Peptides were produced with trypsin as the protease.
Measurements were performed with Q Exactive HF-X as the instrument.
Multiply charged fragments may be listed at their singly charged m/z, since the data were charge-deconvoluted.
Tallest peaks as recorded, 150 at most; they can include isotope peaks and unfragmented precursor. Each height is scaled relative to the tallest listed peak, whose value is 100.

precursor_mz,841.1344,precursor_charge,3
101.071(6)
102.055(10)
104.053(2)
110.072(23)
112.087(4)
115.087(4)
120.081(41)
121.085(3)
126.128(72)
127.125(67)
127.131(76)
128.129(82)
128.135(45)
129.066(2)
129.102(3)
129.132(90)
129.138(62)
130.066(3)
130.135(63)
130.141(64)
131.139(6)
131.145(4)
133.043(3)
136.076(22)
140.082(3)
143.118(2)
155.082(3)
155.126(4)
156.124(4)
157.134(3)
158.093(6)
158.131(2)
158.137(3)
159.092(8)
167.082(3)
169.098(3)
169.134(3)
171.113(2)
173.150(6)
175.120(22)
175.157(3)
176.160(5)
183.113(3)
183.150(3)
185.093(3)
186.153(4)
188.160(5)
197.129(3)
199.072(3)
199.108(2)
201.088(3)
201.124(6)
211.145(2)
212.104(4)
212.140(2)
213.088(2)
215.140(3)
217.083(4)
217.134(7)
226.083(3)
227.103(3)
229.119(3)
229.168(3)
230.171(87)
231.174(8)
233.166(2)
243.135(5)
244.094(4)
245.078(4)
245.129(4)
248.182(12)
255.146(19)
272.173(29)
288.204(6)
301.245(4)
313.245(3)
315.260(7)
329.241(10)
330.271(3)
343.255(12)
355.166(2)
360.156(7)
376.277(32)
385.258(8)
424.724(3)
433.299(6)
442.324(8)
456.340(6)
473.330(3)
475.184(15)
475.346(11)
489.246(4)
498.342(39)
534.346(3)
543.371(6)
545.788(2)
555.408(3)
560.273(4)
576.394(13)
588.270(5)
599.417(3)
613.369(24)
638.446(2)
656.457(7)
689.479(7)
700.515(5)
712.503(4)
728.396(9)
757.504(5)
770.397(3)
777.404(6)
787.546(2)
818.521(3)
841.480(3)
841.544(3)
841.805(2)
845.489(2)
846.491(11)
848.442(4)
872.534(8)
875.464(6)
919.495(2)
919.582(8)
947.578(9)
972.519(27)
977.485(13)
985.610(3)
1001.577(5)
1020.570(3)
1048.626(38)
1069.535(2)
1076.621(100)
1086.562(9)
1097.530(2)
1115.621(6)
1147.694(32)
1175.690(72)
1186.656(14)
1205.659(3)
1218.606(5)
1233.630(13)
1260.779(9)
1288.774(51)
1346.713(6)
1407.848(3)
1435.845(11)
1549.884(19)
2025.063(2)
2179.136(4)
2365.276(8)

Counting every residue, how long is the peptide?
17 residues.

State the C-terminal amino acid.
R = arginine.

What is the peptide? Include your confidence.
1) (tmt)-IK(tmt)SC(cam)EVLFNPFDDIIPR 99%

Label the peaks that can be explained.
* 102.055 = imm E
* 112.087 = imm R-NH3
* 120.081 = imm F
* 121.085 = imm F M+1
* 126.128 = reporter ion
* 127.125 = reporter ion
* 127.131 = reporter ion
* 128.129 = reporter ion
* 128.135 = reporter ion
* 129.132 = reporter ion
* 129.138 = reporter ion
* 130.135 = reporter ion
* 130.141 = reporter ion
* 131.139 = reporter ion
* 131.145 = reporter ion
* 133.043 = imm C(cam)
* 158.093 = y1-NH3
* 175.120 = y1
* 183.150 = internal IP-CO
* 201.124 = internal EV-CO
* 211.145 = internal IP
* 212.104 = internal NP
* 217.134 = internal PF-CO
* 229.119 = internal EV
* 230.171 = intact tag
* 231.174 = intact tag M+1
* 245.129 = internal PF
* 255.146 = y2-NH3
* 272.173 = y2
* 315.260 = a1
* 343.255 = b1
* 360.156 = internal PFD
* 385.258 = y3
* 475.184 = internal PFDD
* 498.342 = y4
* 588.270 = internal PFDDI
* 613.369 = y5
* 700.515 = b2
* 728.396 = y6
* 787.546 = b3
* 875.464 = y7
* 919.582 = a4
* 947.578 = b4
* 972.519 = y8
* 1048.626 = a5
* 1069.535 = y9-NH3
* 1076.621 = b5
* 1086.562 = y9
* 1147.694 = a6
* 1175.690 = b6
* 1233.630 = y10
* 1260.779 = a7
* 1288.774 = b7
* 1346.713 = y11
* 1407.848 = a8
* 1435.845 = b8
* 1549.884 = b9
* 2179.136 = y16

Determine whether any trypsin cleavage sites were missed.
missed=1; after K2.

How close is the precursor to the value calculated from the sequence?
By calculation the m/z is 841.1345, which means an error of -0.1 ppm.

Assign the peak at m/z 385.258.
m/z 385.258 = y3; the last 3 residues (IPR), charge 1+.